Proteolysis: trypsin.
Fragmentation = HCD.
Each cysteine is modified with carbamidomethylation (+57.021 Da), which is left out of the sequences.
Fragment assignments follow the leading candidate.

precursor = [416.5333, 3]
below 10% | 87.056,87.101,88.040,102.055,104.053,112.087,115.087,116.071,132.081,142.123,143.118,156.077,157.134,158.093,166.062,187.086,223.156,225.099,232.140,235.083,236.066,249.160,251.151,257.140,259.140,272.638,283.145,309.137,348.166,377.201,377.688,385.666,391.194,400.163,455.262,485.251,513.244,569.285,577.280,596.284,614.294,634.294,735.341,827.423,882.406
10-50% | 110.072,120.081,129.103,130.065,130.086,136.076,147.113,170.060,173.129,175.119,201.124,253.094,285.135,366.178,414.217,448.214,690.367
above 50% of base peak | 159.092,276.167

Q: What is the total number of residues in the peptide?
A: Residue count: 10.

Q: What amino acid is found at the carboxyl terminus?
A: R, arginine.

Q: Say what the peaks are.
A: imm D (88.040) | imm H (110.072) | imm R-17 (112.087) | imm F (120.081) | y1-17 (158.093) | imm W (159.092) | y1 (175.119) | a2 (201.124) | int DH-28 (225.099) | int DH (253.094) | int HF-28 (257.140) | y2-17 (259.140) | y2 (276.167) | int HF (285.135) | y5-17^2 (309.137) | b3-18 (348.166) | b3 (366.178) | y3 (391.194) | int DHF (400.163) | y4 (448.214) | a4 (485.251) | b4 (513.244) | b5-18 (596.284) | b5 (614.294) | y5 (634.294) | y6 (735.341) | y7 (882.406)

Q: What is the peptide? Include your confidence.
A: LDHFTWGDTR, confident, 99%

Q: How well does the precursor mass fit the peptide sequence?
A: Computed m/z 416.5316, giving +4.0 ppm error.

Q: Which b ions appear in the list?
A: b3, b4 and b5.

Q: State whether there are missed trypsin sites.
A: No, none.

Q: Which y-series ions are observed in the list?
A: y1, y2, y3, y4, y5, y6 and y7.